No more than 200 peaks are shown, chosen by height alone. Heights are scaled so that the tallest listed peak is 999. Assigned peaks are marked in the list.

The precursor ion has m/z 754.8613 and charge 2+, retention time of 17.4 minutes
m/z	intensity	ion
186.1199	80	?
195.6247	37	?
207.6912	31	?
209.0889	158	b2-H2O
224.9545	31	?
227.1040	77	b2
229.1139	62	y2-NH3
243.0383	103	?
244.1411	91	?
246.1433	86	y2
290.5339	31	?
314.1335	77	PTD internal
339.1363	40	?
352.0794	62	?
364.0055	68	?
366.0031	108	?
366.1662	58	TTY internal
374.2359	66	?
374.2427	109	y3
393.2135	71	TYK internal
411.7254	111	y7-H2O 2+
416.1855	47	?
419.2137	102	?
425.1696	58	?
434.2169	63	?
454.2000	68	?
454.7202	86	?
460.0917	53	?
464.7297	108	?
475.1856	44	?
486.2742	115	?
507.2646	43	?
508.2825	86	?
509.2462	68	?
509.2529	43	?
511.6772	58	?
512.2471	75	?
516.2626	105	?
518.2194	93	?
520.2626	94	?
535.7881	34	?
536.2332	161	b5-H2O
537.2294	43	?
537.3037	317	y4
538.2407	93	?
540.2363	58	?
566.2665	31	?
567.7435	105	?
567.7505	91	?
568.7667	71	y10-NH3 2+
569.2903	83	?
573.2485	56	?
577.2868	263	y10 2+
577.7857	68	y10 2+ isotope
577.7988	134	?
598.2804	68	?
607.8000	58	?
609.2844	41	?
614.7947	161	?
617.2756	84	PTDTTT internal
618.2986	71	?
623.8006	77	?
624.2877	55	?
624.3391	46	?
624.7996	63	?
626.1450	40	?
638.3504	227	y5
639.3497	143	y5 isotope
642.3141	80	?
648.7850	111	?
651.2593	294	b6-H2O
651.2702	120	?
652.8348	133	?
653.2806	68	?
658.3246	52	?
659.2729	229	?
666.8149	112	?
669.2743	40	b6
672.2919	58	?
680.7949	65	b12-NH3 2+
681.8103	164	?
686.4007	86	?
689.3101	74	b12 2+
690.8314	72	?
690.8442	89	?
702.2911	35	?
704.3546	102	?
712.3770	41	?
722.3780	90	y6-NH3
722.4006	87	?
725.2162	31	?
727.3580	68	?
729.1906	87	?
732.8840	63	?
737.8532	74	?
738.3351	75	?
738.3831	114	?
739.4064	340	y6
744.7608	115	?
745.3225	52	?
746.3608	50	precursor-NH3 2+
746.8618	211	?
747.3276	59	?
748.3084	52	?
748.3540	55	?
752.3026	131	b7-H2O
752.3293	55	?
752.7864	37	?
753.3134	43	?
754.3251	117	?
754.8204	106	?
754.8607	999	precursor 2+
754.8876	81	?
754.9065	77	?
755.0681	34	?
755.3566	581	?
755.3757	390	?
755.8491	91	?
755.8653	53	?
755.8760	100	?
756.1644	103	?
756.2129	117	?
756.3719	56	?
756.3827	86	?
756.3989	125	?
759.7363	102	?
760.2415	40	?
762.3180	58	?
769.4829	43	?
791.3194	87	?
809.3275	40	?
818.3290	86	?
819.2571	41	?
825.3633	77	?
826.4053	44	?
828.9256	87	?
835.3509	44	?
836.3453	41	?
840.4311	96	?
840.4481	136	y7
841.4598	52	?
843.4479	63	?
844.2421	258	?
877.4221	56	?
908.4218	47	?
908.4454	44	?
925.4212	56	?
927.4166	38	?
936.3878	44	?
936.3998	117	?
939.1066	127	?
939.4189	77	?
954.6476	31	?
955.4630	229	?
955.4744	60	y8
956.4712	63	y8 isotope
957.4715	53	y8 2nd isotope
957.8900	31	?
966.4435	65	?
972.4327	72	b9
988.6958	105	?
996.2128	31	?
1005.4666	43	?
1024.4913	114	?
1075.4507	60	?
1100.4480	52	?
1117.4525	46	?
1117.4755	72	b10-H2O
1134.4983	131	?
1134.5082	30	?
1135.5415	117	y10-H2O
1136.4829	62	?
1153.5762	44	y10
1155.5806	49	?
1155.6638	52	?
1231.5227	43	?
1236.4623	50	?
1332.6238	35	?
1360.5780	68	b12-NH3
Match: EPEPTDTTTYKNL (confidence 0.99)
PTMs: none | Molecular formula: C65H101N15O26 | Precursor mass error: +2.5 ppm | Intensity explained: 30% | Protein match: NADH dehydrogenase [ubiquinone] flavoprotein 3, mitochondrial (Ndufv3, Q8BK30) | Neutral mass: 1507.708 Da | Order not shown by the fragments: E1-P2, P4-T5

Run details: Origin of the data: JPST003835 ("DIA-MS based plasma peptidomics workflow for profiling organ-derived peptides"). The origin of the sample is Mus musculus. The sample: material: cerebellum; extract: endogenous peptide extract. Note that the peptides were measured with no protease digestion. The instrument used was timsTOF HT.